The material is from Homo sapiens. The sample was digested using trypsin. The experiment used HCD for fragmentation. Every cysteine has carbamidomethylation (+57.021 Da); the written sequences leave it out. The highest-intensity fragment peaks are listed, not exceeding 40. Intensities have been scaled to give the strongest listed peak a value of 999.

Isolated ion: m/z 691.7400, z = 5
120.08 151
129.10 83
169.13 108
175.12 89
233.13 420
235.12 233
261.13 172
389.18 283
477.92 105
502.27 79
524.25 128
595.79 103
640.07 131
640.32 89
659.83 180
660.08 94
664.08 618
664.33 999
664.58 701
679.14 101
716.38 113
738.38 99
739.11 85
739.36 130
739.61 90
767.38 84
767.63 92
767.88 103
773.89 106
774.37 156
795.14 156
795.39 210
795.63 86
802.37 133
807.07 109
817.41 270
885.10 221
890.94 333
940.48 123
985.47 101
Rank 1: M[+15.9949]LQINADPHYFTQVFSDLKNESGQEDKKR, probability 90%
Mods: oxidation on M1; Elemental formula: C150H232N42O50S; Calculated monoisotopic mass: 3453.6623 Da; Mass error: +0.4 ppm; Explained intensity: 38%; From protein: Cyclin-dependent kinase 5 activator 1 (CDK5R1, Q15078); Residues: 272-300; Species: Homo sapiens; Order not shown by the fragments: M1-L2, N5-D7, P8-H9, Y10-Q13, L18-K19, N20-K28
Labelled peaks: immonium F at 120.08; y1 at 175.12; a2 at 233.13; b2 at 261.13; b3 at 389.18; y12³⁺ at 477.92; b4 at 502.27; y10²⁺ at 595.79; y12²⁺ at 716.38; b7-CH4SO at 738.38; y13²⁺ at 773.89; b7 at 802.37; y20³⁺ at 807.07; y14²⁺ at 817.41; y22³⁺ at 885.10; y15²⁺ at 890.94; y16²⁺ at 940.48